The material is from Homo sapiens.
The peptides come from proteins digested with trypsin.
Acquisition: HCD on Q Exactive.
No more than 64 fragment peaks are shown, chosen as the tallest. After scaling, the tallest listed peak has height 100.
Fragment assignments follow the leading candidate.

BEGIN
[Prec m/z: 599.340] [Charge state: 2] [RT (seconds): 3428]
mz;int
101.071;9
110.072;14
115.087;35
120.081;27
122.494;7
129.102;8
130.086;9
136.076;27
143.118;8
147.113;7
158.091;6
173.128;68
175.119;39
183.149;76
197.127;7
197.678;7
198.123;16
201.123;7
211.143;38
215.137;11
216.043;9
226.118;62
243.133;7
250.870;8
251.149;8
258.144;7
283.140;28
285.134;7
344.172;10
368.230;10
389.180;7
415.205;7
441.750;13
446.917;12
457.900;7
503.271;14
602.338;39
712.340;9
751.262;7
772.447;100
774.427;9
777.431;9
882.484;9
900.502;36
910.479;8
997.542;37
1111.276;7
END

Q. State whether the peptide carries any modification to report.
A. Nope.

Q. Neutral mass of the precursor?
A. (m/z − 1.00728) × 2 = 1196.665 Da.

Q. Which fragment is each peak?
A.
101.071  Q immonium
158.091  y(1)-NH3
173.128  a(2)
175.119  y(1)
201.123  b(2)
283.140  int. PQG
344.172  y(2)-NH3
415.205  y(3)-NH3
503.271  y(4)
602.338  y(5)
772.447  y(7)
900.502  y(8)

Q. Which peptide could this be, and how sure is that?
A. SIPQGIVAAWR
ID confidence: very high
Other contenders: nothing close

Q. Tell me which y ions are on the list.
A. y1, y4, y5, y7 and y8.